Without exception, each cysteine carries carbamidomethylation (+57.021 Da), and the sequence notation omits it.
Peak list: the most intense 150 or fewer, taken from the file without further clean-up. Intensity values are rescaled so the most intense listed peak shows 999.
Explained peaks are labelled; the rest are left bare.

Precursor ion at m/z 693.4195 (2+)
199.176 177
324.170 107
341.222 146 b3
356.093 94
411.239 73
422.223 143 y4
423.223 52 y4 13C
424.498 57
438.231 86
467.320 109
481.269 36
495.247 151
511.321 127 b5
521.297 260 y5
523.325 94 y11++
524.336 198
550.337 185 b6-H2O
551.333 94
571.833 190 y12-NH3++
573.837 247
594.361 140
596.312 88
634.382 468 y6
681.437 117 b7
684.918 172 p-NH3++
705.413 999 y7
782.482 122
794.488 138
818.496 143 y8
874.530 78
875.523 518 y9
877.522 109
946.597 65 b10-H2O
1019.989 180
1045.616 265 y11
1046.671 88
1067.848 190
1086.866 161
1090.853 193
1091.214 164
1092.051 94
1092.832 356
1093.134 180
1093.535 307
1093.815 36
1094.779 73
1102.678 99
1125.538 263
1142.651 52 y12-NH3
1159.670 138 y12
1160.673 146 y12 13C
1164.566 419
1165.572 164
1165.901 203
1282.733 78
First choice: ILNGLGIAIVSTSK (confidence 99%)
Modified residues: none
Molecular formula: C62H112N16O19
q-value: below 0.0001
Species: Flavobacterium johnsoniae
Precursor neutral mass: 1384.824 Da

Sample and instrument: Sample species: Flavobacterium johnsoniae. Conditions of this sample: medium: CYE medium. Digest: trypsin. Spectra were acquired on timsTOF Pro.